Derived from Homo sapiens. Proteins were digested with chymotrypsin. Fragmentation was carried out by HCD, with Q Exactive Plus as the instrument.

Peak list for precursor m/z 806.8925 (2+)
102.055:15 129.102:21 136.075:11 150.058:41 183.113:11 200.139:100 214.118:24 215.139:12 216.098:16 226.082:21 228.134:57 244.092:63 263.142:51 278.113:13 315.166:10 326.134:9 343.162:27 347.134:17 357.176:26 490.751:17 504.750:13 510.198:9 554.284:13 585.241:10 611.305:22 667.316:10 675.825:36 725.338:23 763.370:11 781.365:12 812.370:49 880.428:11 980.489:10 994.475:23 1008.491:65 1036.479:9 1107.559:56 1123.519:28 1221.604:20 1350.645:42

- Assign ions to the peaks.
  y1 +M 150.06
y2 +L 263.14
b2 +NL 228.13
b3 +S 315.17
b6 +C[Carbamidomethyl]IH 725.34
b7 +S 812.37
b9 +PV 1008.49
b9 2+ 504.75
b10 +V 1107.56
b10 2+ 554.28
b11 +N 1221.60
b11 2+ 611.31
b12 +E 1350.65
b12 2+ 675.83
b12-NH3 2+ 667.32
a2 200.14
internal VN 214.12
internal NE-CO 216.10
internal NE-H2O 226.08
internal NE 244.09
internal VNE 343.16
internal NEL 357.18
imm. E 102.06

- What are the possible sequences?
  NLSC[Carbamidomethyl]IHSPVVNELM
Conf.: 0.99